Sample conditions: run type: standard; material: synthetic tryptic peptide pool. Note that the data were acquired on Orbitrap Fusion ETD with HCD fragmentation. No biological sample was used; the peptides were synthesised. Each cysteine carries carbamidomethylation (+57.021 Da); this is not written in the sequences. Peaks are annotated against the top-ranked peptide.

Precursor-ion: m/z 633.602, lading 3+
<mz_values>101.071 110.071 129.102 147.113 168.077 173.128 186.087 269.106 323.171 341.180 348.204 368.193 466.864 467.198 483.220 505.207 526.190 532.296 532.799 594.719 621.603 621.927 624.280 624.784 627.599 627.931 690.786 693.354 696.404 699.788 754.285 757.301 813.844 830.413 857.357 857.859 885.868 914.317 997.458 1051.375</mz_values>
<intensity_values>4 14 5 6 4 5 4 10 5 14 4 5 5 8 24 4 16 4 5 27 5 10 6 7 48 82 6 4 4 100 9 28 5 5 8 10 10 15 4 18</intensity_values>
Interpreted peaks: y1 +K 147.11, y6 754.29, y7 +C 914.32, y8 +H 1051.38, y8 2+ 526.19, y9 2+ +H 594.72, y11 2+ +PL 699.79, y12 2+ +D 757.30, y13 2+ +L 813.84, y14 2+ +S 857.36, y15 2+ +G 885.87, b2 +QG 186.09, y1-H2O 129.10, y11-H2O 2+ 690.79, b2-H2O 168.08, b4-H2O 368.19, b5-H2O 483.22, b7-H2O 693.35, b8-H2O 830.41, a1 101.07, parent-H2O 3+ 627.60, parent-NH3 3+ 627.93, internal PLH 348.20, Imm-H 110.07, y14 2+ 13C 857.86
Proposed peptide: QGSLDPLHHCGTCCEK
Estimated confidence: 99%
Mods: only the fixed ones
Molecular formula: C75H119N25O27S3
Calculated monoisotopic mass: 1897.7869 Da
Explained intensity: 83%
Backbone bonds with an ion: 10 of 15
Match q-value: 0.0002
Precursor neutral mass: 1897.784 Da
Order taken from the database: P6-L7, G11-E15